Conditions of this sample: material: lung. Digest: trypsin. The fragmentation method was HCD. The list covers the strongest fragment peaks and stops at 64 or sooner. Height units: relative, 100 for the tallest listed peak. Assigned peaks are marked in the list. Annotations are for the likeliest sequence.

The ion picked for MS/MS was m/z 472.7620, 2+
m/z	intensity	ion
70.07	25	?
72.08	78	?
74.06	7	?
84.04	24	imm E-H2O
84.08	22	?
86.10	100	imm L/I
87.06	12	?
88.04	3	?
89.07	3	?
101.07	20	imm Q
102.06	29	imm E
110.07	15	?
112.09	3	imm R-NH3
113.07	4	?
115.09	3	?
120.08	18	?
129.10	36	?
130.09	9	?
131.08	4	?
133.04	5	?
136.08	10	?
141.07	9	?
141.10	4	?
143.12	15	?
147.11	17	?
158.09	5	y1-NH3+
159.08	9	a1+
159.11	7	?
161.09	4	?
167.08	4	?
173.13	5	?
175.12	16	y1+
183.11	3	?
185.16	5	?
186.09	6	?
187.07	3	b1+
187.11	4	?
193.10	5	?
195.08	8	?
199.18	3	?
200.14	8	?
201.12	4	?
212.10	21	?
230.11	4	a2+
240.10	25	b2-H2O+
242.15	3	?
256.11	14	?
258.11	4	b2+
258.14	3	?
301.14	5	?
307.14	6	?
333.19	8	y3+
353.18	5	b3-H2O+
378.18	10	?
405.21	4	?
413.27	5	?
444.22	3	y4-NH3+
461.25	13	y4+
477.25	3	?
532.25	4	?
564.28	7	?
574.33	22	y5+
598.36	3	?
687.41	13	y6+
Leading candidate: (+57.02)-EALLQASR
ID confidence: 70%
Other contenders: E(+57.02)ALLQASR (10%)
Localization is not certain.
Precursor neutral mass: 943.509 Da